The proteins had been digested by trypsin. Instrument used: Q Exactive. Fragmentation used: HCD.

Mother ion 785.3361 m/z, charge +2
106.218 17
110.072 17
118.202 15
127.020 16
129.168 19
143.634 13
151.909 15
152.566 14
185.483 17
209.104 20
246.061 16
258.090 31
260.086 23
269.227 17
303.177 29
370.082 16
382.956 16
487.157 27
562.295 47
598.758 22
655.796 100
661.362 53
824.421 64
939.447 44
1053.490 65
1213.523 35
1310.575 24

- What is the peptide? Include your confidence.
  SGDPC[Carbamidomethyl]NDYVNTATR
ID confidence: 0.99

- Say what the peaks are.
  internal-PC[Carbamidomethyl] (258.090), b(3) (260.086), internal-DPC[Carbamidomethyl]N (487.157), y(5) (562.295), y(10)-NH3(2+) (598.758), y(11)(2+) (655.796), y(6) (661.362), y(7) (824.421), y(8) (939.447), y(9) (1053.490), y(10) (1213.523), y(11) (1310.575)